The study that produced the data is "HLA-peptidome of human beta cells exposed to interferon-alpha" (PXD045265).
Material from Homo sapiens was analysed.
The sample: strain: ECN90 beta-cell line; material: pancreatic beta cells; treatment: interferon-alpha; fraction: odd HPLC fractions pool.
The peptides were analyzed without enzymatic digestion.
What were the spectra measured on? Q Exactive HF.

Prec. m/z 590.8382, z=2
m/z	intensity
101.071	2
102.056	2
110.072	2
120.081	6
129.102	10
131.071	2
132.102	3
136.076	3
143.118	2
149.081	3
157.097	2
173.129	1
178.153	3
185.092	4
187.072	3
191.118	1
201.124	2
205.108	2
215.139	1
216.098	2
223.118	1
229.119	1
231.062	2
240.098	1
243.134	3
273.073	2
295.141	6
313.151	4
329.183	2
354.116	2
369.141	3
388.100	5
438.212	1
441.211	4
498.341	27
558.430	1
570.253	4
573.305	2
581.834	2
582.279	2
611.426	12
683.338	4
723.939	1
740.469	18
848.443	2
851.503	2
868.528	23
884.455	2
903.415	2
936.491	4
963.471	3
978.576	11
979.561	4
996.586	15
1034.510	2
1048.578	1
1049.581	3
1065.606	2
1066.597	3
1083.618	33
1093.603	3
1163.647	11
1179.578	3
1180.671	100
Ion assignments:
132.102,y1
498.341,y4
611.426,y5
740.469,y6
868.528,y7
996.586,y8
1083.618,y9
185.092,b2
313.151,b3
441.211,b4
570.253,b5
683.338,b6
936.491,b8
1049.581,b9
851.503,y7-NH3
978.576,y8-H2O
979.561,y8-NH3
1065.606,y9-H2O
1066.597,y9-NH3
295.141,b3-H2O
157.097,a2
581.834,precursor-H2O²⁺
1180.671,precursor
215.139,int. EL-CO
216.098,int. SQ
243.134,int. EL
101.071,immonium Q
102.056,immonium E
Assignment: PSQQELPRLL (high)
Measured neutral mass: 1179.662 Da